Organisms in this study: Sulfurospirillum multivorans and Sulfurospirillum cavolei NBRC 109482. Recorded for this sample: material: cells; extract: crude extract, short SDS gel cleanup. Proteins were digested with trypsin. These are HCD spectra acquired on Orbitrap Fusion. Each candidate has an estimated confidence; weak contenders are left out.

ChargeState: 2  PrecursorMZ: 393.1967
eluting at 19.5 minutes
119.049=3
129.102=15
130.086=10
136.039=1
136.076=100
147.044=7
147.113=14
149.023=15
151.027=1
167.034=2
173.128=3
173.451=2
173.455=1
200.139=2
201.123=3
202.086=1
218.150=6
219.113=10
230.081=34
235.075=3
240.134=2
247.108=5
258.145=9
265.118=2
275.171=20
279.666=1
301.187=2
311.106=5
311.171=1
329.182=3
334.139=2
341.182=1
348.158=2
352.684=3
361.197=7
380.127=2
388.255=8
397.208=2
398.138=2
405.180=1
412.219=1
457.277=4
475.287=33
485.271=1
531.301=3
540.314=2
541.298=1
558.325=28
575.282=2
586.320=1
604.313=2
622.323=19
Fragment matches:
y1	147.113
y2	218.150
y3	275.171
y4	388.255
y5	475.287
y6	622.323
b2	311.106
b3	398.138
y1-18	129.102
y1-17	130.086
y2-18	200.139
y2-17	201.123
y3-17	258.145
y5-18	457.277
y6-64	558.325
y6-18	604.313
b2-64	247.108
b3-64	334.139
b3-18	380.127
b6-64	575.282
p-64^2	361.197
int(M[Oxidation]S)	235.075
int(SLGA)	329.182
int(M[Oxidation]SL)	348.158
int(M[Oxidation]SLG)	405.180
Imm-Y	136.076
Peptide: YM[Oxidation]SLGAK
Estimated probability: 0.99
Runners-up: none found
Calculated mass: 784.3789 Da
Precursor mass error: -0.1 ppm
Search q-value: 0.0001
Protein match: ATP-dependent zinc metalloprotease FtsH (ftsH, A0AA86DYV8)
Residues: 208-214
Species: Sulfurospirillum multivorans
Order not fixed by the main ion series: none